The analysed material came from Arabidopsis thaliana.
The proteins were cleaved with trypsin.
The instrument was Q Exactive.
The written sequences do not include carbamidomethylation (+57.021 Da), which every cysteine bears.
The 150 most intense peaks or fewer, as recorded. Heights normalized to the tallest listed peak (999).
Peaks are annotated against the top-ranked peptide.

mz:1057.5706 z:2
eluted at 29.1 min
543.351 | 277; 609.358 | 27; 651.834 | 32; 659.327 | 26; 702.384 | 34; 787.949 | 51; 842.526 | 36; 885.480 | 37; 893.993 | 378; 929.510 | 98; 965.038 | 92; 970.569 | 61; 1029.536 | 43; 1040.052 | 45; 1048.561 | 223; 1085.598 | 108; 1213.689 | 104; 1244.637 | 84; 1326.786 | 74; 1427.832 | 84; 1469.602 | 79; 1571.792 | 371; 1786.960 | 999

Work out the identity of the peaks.
y16	1786.96
y16^2	893.99
b15	1571.79
y5	543.35
p-H2O^2	1048.56
y10	1085.60
y11	1213.69
y17^2	929.51
y18^2	965.04
y13	1427.83
y12	1326.79
y9	970.57
y14^2	787.95
b10	1029.54
y16-NH3^2	885.48
y8	842.53
internal-PDFTLK	702.38

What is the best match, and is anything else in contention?
* GQAAPDFTLKDQNGKPVSLK (99%)

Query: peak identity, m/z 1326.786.
That peak, m/z 1326.786, is y12: the last 12 residues (LKDQNGKPVSLK), charge 1+.

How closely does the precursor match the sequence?
Compared with the calculated m/z (1057.5657), the error amounts to +4.7 ppm.